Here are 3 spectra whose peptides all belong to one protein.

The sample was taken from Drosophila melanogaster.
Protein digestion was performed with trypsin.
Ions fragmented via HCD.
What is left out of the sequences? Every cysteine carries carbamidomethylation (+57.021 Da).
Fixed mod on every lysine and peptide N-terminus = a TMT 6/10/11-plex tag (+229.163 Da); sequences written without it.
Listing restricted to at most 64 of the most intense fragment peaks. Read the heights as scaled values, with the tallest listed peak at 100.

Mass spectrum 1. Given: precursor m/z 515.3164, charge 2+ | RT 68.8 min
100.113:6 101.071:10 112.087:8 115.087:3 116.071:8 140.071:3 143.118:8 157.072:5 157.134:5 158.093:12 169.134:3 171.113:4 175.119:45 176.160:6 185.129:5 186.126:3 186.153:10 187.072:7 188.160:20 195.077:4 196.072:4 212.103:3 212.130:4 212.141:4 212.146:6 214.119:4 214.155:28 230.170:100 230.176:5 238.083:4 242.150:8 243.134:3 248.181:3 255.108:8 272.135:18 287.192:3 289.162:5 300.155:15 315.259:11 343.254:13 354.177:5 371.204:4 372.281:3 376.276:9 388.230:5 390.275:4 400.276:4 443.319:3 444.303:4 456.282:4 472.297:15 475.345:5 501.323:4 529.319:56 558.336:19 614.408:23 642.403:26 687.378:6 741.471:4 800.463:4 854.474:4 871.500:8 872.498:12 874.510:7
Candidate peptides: {"LEGIVNR": 0.99}
Peaks accounted for: cleaved tag = 230.170; b(3) = 529.319; y(1) = 175.119; b(4) = 642.403; a(4) = 614.408; y(5) = 558.336; y(2)-NH3 = 272.135; b(2) = 472.297; internal EGI = 300.155; b(1) = 343.254; y(1)-NH3 = 158.093; a(1) = 315.259; imm(R-NH3) = 112.087; y(6) = 687.378; y(3) = 388.230; y(2) = 289.162; y(3)-NH3 = 371.204; b(5) = 741.471; a(2) = 444.303

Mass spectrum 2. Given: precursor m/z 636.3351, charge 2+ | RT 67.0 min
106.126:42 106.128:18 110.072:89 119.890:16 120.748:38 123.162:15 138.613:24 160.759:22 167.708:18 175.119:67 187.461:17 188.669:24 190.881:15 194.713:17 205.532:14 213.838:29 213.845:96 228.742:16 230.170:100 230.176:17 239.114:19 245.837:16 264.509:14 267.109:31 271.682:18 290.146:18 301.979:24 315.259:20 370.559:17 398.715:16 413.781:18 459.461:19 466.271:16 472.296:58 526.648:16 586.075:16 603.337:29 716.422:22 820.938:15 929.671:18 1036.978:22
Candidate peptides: {"IEMLHEDR": 0.98}
Peaks accounted for: cleaved tag = 230.170; imm(H) = 110.072; y(1) = 175.119; b(2) = 472.296; b(3) = 603.337; b(4) = 716.422; a(1) = 315.259; y(2) = 290.146

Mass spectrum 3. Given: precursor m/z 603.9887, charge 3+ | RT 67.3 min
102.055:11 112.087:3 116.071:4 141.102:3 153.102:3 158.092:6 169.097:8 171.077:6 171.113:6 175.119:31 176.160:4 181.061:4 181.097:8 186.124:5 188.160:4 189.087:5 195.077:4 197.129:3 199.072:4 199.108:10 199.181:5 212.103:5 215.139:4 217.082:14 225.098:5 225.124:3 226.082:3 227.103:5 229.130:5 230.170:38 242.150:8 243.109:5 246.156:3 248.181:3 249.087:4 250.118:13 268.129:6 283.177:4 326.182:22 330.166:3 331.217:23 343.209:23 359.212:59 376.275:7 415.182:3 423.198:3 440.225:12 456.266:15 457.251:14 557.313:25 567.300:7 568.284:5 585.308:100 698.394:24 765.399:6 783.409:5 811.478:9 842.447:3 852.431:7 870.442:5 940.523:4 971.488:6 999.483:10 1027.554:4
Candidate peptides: {"EPEPTSEILQNPAR": 0.99}
Peaks accounted for: b(3) = 585.308; b(1) = 359.212; cleaved tag = 230.170; y(1) = 175.119; a(3) = 557.313; y(6) = 698.394; a(1) = 331.217; y(3) = 343.209; y(3)-NH3 = 326.182; b(2) = 456.266; y(4) = 457.251; internal SE = 217.082; y(4)-NH3 = 440.225; imm(E) = 102.055; b(7) = 999.483; internal PT = 199.108; y(7) = 811.478; internal PA = 169.097; internal PT-H2O = 181.097; internal LQ = 242.150; b(6)-H2O = 852.431; b(3)-H2O = 567.300; internal TS-H2O = 171.077; internal PT-CO = 171.113; b(5)-H2O = 765.399; y(1)-NH3 = 158.092; a(7) = 971.488; internal NP = 212.103; y(5)-NH3 = 568.284; internal TS = 189.087; internal QN = 243.109; internal PE = 227.103; b(5) = 783.409; y(4)(2+) = 229.130; b(6) = 870.442; y(9) = 1027.554; internal SE-H2O = 199.072; y(8) = 940.523; y(2) = 246.156; internal SEI = 330.166; internal PA-CO = 141.102; imm(R-NH3) = 112.087; internal EPTS = 415.182; a(6) = 842.447

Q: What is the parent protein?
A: 26S proteasome non-ATPase regulatory subunit 1 (Rpn2, Q9V3P6).

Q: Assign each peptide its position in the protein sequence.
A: IEMLHEDR (46-53), LEGIVNR (130-136), EPEPTSEILQNPAR (937-950).

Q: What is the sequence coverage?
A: The peptides include 29 of the 1020 residues of the protein (3%).